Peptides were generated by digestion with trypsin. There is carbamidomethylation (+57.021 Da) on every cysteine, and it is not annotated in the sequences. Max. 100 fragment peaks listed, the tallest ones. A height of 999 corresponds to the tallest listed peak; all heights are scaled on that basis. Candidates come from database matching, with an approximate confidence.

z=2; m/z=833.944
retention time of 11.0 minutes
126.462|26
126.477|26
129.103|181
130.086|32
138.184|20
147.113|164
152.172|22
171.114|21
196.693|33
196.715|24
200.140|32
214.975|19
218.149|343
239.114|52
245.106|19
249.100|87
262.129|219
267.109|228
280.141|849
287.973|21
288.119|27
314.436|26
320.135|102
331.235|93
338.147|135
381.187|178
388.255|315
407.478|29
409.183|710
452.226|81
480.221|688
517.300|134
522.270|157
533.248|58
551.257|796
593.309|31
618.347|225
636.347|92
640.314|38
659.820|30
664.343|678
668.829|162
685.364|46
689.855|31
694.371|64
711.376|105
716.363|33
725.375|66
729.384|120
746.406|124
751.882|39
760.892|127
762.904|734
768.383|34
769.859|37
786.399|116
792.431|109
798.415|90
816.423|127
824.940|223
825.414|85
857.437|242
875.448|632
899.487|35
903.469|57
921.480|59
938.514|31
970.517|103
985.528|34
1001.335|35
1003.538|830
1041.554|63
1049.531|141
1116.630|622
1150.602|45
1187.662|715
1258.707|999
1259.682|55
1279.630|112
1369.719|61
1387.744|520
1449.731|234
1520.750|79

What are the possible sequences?
AAHEAALKEQTEGLAK
Certainty: 0.99

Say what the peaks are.
129.103 = y1-H2O, 130.086 = y1-NH3, 147.113 = y1, 171.114 = int GL, 200.140 = y2-H2O, 218.149 = y2, 239.114 = int HE-CO, 249.100 = int HE-H2O, 262.129 = b3-H2O, 267.109 = int HE, 280.141 = b3, 288.119 = int TEG, 320.135 = int AHE-H2O, 331.235 = y3, 338.147 = int AHE, 381.187 = a4, 388.255 = y4, 409.183 = b4, 452.226 = a5, 480.221 = b5, 517.300 = y5, 533.248 = b6-H2O, 551.257 = b6, 618.347 = y6, 636.347 = a7, 640.314 = b12 2+, 659.820 = b13-H2O 2+, 664.343 = b7, 668.829 = b13 2+, 685.364 = y13-H2O 2+, 694.371 = y13 2+, 716.363 = b14-H2O 2+, 725.375 = b14 2+, 729.384 = y7-NH3, 746.406 = y7, 751.882 = b15-H2O 2+, 760.892 = b15 2+, 762.904 = y14 2+, 792.431 = b8, 798.415 = y15 2+, 824.940 = precursor-H2O 2+, 857.437 = y8-H2O, 875.448 = y8, 903.469 = b9-H2O, 921.480 = b9, 985.528 = y9-H2O, 1003.538 = y9, 1049.531 = b10, 1116.630 = y10, 1187.662 = y11, 1258.707 = y12, 1279.630 = b12, 1369.719 = y13-H2O, 1387.744 = y13, 1449.731 = b14

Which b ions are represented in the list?
b3, b4, b5, b6, b7, b8, b9, b10, b12, b13, b14 and b15.

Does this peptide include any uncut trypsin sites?
The sequence shows 1: after K8.